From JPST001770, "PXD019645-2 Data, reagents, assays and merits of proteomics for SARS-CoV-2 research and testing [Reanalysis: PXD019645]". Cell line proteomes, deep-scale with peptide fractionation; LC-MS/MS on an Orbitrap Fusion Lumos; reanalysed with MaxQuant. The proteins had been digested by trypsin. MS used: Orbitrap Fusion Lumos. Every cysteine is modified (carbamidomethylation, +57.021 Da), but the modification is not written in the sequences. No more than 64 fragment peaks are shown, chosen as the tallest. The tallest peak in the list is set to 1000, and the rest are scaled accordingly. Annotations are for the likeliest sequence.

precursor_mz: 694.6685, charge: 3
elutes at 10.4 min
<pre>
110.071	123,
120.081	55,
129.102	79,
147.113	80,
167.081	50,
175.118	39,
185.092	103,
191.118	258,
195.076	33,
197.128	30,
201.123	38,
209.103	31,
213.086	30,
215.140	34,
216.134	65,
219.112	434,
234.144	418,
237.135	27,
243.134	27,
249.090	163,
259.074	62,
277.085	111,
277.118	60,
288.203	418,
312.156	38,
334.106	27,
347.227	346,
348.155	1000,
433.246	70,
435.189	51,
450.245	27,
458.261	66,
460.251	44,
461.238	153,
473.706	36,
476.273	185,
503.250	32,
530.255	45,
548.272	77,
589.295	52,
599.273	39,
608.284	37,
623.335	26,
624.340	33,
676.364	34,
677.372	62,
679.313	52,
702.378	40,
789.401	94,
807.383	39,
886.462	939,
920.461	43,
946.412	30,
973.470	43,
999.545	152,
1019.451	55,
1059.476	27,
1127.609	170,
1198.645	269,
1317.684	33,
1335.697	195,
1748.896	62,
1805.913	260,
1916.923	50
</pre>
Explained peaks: imm. H = 110.071; internal PS-H2O = 167.081; y1 = 175.118; internal PS = 185.092; internal SL = 201.123; internal HA = 209.103; b2-CH4SO = 213.086; internal LE-CO = 215.140; internal VH = 237.135; internal LE = 243.134; a2 = 249.090; b2-H2O = 259.074; b2 = 277.085; y2 = 288.203; b3 = 334.106; internal HAQL = 450.245; y4 = 460.251; y5 = 589.295; y6 = 702.378; y8 = 886.462; y9 = 999.545; b11-CH4SO = 1019.451; y10 = 1127.609; y11 = 1198.645; y12-H2O = 1317.684; y12 = 1335.697; y17 = 1748.896; y18 = 1805.913
Ranked matches:
1. M(+15.99)EGGGAEVHAQLPSLEGDLR (99%)
Mods: oxidation on M1
Chemical formula: C86H140N26O32S
Precursor mass error: -0.5 ppm
Intensity explained: 46%
Backbone bonds with an ion: 12 of 19
Precursor neutral mass: 2080.984 Da
Residues the ladder does not order: M1-E2, G4-V8, P13-S14, G17-D18